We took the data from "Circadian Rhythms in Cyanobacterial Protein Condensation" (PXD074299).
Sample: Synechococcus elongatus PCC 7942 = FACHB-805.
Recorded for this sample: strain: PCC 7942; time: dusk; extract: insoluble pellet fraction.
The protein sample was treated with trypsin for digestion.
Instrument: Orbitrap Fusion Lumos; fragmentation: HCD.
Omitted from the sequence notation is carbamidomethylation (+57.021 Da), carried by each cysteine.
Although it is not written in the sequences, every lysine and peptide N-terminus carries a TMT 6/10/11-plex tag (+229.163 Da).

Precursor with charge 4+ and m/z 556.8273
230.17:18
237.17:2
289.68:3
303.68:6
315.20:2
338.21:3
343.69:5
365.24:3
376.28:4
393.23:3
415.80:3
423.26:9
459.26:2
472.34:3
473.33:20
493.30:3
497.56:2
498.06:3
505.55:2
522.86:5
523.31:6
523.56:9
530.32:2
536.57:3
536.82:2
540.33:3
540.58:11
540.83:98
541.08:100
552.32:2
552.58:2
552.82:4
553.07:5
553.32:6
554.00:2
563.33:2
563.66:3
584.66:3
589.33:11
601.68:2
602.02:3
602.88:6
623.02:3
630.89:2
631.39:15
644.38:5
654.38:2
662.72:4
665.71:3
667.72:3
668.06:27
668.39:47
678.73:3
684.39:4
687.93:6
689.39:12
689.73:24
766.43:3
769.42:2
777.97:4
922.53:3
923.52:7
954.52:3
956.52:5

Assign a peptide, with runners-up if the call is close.
YGRPM[Oxidation]LGCTIKPK, 99%

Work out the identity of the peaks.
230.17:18 whole tag
237.17:2 y2^2
289.68:3 unknown
303.68:6 b3^2
315.20:2 unknown
338.21:3 unknown
343.69:5 b4-17^2
365.24:3 a1
376.28:4 y1
393.23:3 b1
415.80:3 y3^2
423.26:9 unknown
459.26:2 unknown
472.34:3 y4^2
473.33:20 y2
493.30:3 unknown
497.56:2 unknown
498.06:3 unknown
505.55:2 unknown
522.86:5 y5^2
523.31:6 unknown
523.56:9 unknown
530.32:2 unknown
536.57:3 unknown
536.82:2 unknown
540.33:3 unknown
540.58:11 unknown
540.83:98 precursor-64^4
541.08:100 precursor-64^4 M+1
552.32:2 precursor-18^4
552.58:2 precursor-17^4
552.82:4 precursor-17^4 M+1
553.07:5 precursor-17^4 M+2
553.32:6 precursor-17^4 M+3
554.00:2 unknown
563.33:2 unknown
563.66:3 unknown
584.66:3 b11^3
589.33:11 b3-17
601.68:2 unknown
602.02:3 unknown
602.88:6 y6^2
623.02:3 unknown
630.89:2 unknown
631.39:15 y7^2
644.38:5 unknown
654.38:2 unknown
662.72:4 unknown
665.71:3 unknown
667.72:3 unknown
668.06:27 unknown
668.39:47 unknown
678.73:3 unknown
684.39:4 unknown
687.93:6 y8^2
689.39:12 unknown
689.73:24 unknown
766.43:3 unknown
769.42:2 unknown
777.97:4 unknown
922.53:3 unknown
923.52:7 unknown
954.52:3 unknown
956.52:5 unknown

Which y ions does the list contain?
y1, y2, y3, y4, y5, y6, y7 and y8.